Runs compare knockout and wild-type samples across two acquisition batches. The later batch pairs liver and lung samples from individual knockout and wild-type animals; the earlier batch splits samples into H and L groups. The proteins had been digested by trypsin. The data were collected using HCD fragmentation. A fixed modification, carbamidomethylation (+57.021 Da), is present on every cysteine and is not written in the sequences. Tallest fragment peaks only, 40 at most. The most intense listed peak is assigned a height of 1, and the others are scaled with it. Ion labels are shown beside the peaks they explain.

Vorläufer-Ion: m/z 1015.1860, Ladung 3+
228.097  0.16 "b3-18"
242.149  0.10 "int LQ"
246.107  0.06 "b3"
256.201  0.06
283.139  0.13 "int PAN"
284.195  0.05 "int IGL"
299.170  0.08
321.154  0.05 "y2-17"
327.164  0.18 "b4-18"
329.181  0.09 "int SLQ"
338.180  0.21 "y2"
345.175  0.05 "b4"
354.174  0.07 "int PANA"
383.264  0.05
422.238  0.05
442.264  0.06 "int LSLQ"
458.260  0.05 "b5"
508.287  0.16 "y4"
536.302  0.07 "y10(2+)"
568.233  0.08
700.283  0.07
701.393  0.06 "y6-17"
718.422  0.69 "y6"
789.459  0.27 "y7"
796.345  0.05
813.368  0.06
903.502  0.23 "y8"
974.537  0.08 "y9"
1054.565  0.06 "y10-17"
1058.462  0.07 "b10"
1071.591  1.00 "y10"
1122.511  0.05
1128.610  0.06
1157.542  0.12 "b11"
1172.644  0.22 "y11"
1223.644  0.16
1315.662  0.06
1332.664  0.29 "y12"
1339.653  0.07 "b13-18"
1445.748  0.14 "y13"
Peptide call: SASVLDQQDNVLSLQLCTPANAPIGLYR (99%)
Mods: only the fixed ones
Calculated monoisotopic mass: 3042.5444 Da
Explained intensity: 85%
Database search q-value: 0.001
Observed mass: 3042.536 Da
Peptide ends: one end was not made by the enzyme